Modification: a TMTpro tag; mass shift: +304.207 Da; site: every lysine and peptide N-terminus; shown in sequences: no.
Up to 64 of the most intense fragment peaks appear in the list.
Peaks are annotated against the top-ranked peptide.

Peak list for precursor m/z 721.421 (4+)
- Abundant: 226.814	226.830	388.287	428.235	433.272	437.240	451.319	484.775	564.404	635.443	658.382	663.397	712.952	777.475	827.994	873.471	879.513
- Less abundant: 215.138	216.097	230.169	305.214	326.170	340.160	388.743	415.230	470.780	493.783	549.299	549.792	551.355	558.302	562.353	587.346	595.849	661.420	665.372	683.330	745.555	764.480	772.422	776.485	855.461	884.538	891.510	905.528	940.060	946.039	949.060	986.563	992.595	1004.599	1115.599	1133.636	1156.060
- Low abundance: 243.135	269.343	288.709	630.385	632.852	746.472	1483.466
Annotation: 451.319: y1 +K, 564.404: y2 +L, 635.443: y3 +A, 764.480: y4 +E, 879.513: y5 +D, 992.595: y6 +I, 712.952: y7 2+ +K, 777.475: y8 2+ +E, 827.994: y9 2+ +T, 884.538: y10 2+ +L, 949.060: y11 2+ +E, 433.272: b1 +Q, 587.346: b3 +PG, 658.382: b4 +A, 772.422: b5 +N, 873.471: b6 +T, 986.563: b7 +L, 1115.599: b8 +E, 946.039: b12 2+, 746.472: y4-H2O, 940.060: y11-H2O 2+, 855.461: b6-H2O, 630.385: a4, 215.138: internal-TL, 216.097: internal-NT, 243.135: internal-LE, 340.160: internal-PGAN, 562.353: internal-EK, 661.420: internal-KID, 663.397: internal-TEK, 776.485: internal-LTEK, 305.214: intact tag
Leading candidate: QPGANTLELTEKIDEALK (secure)
Mods: only the fixed ones | Elemental formula: C109[13C]21H219N25[15N]6O40 | Calculated mass: 2881.6582 Da | Bond coverage: 16 of 17 | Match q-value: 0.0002 | Order not fixed by the main ion series: P2-G3

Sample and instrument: The sample material stems from Bdellovibrio bacteriovorus HD100. Sample conditions: strain: HD100 and K-12 MG1655; material: cell pellet; genotype: wild type; medium: Ca/HEPES buffer. Enzyme used for proteolysis: trypsin. Tandem mass spectra were obtained on Orbitrap Fusion Lumos.